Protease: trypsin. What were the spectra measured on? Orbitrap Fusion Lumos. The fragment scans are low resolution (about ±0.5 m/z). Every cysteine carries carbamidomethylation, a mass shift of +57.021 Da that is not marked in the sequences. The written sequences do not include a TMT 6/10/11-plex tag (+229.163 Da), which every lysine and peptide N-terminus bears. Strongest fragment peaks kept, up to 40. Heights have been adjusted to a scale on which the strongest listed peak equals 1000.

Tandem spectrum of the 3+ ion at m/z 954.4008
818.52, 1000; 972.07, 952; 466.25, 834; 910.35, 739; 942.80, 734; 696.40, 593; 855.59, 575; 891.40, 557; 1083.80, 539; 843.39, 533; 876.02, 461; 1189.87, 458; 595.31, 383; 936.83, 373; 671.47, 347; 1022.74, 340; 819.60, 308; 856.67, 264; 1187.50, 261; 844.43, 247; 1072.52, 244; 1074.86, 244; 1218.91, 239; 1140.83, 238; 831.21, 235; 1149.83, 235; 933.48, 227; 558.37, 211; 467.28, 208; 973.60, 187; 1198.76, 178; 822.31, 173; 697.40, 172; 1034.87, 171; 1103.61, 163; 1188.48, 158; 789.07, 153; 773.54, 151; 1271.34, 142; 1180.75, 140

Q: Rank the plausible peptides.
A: VTQLM[Oxidation]TPSDS[Phospho]CEDTQM[Oxidation]TEYQR (confidence 0.85) or VTQLM[Oxidation]TPS[Phospho]DSCEDTQM[Oxidation]TEYQR (confidence 0.05)
These differ only in where the modification sits.

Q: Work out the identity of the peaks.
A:
466.25: y3
595.31: y4
696.40: y5
843.39: y6
1072.52: y8
1187.50: y9
822.31: y12 2+
972.07: y15 2+
1022.74: y16 2+
558.37: b3
671.47: b4
818.52: b5
1103.61: b8
1083.80: b16 2+
1198.76: b18 2+
973.60: y16-H3PO4 2+
789.07: b12-H3PO4 2+
936.83: b14-H2O 2+
1149.83: b18-H3PO4 2+
1271.34: b19-H2O 2+
773.54: b11 2+ or y12-H3PO4 2+
467.28: y3 isotope
697.40: y5 isotope
819.60: b5 isotope
844.43: y6 isotope
1188.48: y9 isotope

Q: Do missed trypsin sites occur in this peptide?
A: No site was missed.

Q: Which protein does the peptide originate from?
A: Transcription factor HIVEP2 (HIVEP2, P31629), residues 1980 to 2000.

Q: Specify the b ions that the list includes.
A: b3, b4, b5, b8, b16 and b18.

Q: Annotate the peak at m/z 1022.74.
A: m/z 1022.74 represents y16 2+, namely the last 16 residues (TPSDSCEDTQMTEYQR), charge 2+.